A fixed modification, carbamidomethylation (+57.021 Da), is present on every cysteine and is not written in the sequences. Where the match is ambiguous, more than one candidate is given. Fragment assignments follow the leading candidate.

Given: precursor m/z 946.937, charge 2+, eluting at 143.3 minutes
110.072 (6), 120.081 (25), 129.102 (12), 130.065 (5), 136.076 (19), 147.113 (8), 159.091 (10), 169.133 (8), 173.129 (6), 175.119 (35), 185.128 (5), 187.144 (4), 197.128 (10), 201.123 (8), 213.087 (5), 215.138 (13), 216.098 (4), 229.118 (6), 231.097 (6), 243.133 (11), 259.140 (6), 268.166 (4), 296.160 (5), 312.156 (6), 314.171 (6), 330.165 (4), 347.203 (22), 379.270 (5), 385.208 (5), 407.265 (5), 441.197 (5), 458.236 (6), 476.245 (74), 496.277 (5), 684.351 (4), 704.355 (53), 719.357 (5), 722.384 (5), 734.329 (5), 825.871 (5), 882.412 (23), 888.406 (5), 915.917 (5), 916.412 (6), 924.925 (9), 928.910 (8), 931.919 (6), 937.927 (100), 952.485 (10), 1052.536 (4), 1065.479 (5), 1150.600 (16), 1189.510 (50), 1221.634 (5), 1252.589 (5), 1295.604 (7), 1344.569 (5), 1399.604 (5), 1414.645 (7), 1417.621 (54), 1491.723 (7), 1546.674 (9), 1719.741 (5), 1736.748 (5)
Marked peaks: none made
Sequence: no confident match

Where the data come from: Experimental condition: organism: microbial mat metagenome (Epsilon- and Gammaproteobacteria); material: filamentous microbial biofilm; setting: shallow-water marine gas vent, about 3 m depth; extract: total protein, Laemmli buffer and urea, in-gel trypsin digest; method: label-free nanoLC-MS/MS, C18, Q Exactive HF, data-dependent acquisition. Protease used: trypsin.